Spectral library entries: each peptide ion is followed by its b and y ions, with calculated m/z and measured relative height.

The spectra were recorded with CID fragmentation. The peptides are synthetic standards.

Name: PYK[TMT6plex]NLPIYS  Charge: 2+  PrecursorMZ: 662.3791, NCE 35
1063.635 = 3 = y7
1055.645 = 3 = b7
942.561 = 1 = b6
845.508 = 100 = b5
732.424 = 8 = b4
706.377 = 1 = y6
618.381 = 24 = b3
613.853 = 4 = y8^2+
609.858 = 83 = b8^2+
592.334 = 5 = y5
532.321 = 1 = y7^2+
528.326 = 32 = b7^2+
479.250 = 40 = y4
471.784 = 18 = b6^2+
423.258 = 12 = b5^2+
366.716 = 2 = b4^2+
269.113 = 8 = y2

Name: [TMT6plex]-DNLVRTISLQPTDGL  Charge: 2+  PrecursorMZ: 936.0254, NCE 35
1526.854 = 14 = y14
1369.800 = 14 = b10
1299.727 = 2 = y12
1241.741 = 6 = b9
1200.658 = 2 = y11
1128.657 = 2 = b8
1041.625 = 2 = b7
870.478 = 19 = b14^2+
841.967 = 100 = b13^2+
827.494 = 2 = b5
784.454 = 4 = b12^2+
763.930 = 1 = y14^2+
733.930 = 2 = b11^2+
706.909 = 3 = y13^2+
685.404 = 15 = b10^2+
671.393 = 5 = b4
630.309 = 1 = y6
621.374 = 2 = b9^2+
572.324 = 2 = b3
564.832 = 1 = b8^2+
502.251 = 8 = y5
459.240 = 1 = b2
345.197 = 10 = b1

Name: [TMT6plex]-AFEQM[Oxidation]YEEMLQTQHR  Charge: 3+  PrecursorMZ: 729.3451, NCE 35
1517.685 = 7 = b10
1404.601 = 14 = b9
1273.561 = 29 = b8
1171.552 = 21 = y9
1144.518 = 14 = b7
1042.510 = 43 = y8
1015.476 = 71 = b6
1006.458 = 29 = b14^2+
913.467 = 50 = y7
852.412 = 100 = b5
805.359 = 7 = y12^2+
782.427 = 64 = y6
705.377 = 71 = b4
669.343 = 100 = y5
667.812 = 21 = y10^2+
586.280 = 21 = y9^2+
577.318 = 36 = b3
541.284 = 100 = y4
521.759 = 14 = y8^2+
457.237 = 14 = y7^2+
448.276 = 14 = b2
440.236 = 21 = y3
391.717 = 7 = y6^2+
312.178 = 21 = y2

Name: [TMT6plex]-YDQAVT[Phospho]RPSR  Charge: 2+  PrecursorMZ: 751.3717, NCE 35
1143.540 = 9 = b7
1109.510 = 4 = y9
994.483 = 32 = y8
866.424 = 4 = y7
806.425 = 9 = b5
795.387 = 2 = y6
707.356 = 12 = b4
696.319 = 5 = y5
664.316 = 5 = b9^2+
636.319 = 18 = b3
620.800 = 3 = b8^2+
572.273 = 1 = b7^2+
555.259 = 3 = y9^2+
515.305 = 12 = y4
508.260 = 100 = b2
497.745 = 2 = y8^2+
393.234 = 6 = b1
359.204 = 15 = y3
348.663 = 2 = y5^2+

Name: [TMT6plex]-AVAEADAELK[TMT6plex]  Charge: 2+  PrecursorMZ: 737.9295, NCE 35
1174.652 = 17 = y9
1099.583 = 15 = b9
1075.583 = 38 = y8
1004.546 = 19 = y7
986.499 = 34 = b8
875.504 = 32 = y6
857.457 = 13 = b7
804.466 = 19 = y5
786.419 = 84 = b6
689.440 = 100 = y4
671.393 = 18 = b5
618.402 = 13 = y3
600.355 = 39 = b4
587.829 = 5 = y9^2+
489.360 = 40 = y2
471.313 = 21 = b3
402.737 = 2 = y5^2+
400.276 = 26 = b2
376.276 = 29 = y1
301.207 = 24 = b1

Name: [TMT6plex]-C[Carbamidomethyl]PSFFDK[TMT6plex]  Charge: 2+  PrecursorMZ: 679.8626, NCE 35
983.449 = 64 = b6
969.524 = 100 = y6
872.472 = 5 = y5
868.422 = 4 = b5
785.440 = 8 = y4
721.354 = 7 = b4
638.371 = 11 = y3
574.286 = 5 = b3
491.303 = 7 = y2
485.266 = 2 = y6^2+
390.201 = 54 = b1
376.276 = 66 = y1

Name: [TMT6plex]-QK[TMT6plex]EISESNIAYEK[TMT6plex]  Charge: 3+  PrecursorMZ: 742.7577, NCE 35
1382.736 = 1 = y10
1374.763 = 2 = b8
1269.652 = 3 = y9
1260.720 = 1 = b7
1182.620 = 1 = y8
1173.688 = 2 = b6
1053.578 = 7 = y7
1044.645 = 2 = b5
966.546 = 5 = y6
957.613 = 2 = b4
935.022 = 5 = y12^2+
861.477 = 10 = b11^2+
852.503 = 12 = y5
844.529 = 2 = b3
779.946 = 46 = b10^2+
744.427 = 1 = b9^2+
739.419 = 3 = y4
715.487 = 1 = b2
687.885 = 100 = b8^2+
668.382 = 44 = y3
630.864 = 18 = b7^2+
587.348 = 25 = b6^2+
522.826 = 7 = b5^2+
505.318 = 24 = y2
479.310 = 11 = b4^2+
422.768 = 16 = b3^2+
376.276 = 23 = y1
358.229 = 3 = b1

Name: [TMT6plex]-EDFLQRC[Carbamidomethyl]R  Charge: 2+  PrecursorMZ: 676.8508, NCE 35
1178.583 = 7 = b7
1018.552 = 6 = b6
994.489 = 15 = y7
879.462 = 71 = y6
862.451 = 14 = b5
734.392 = 5 = b4
732.393 = 2 = y5
621.308 = 5 = b3
619.309 = 8 = y4
589.795 = 22 = b7^2+
509.780 = 6 = b6^2+
497.748 = 41 = y7^2+
491.251 = 5 = y3
474.240 = 100 = b2
440.235 = 32 = y6^2+
359.213 = 21 = b1
335.150 = 6 = y2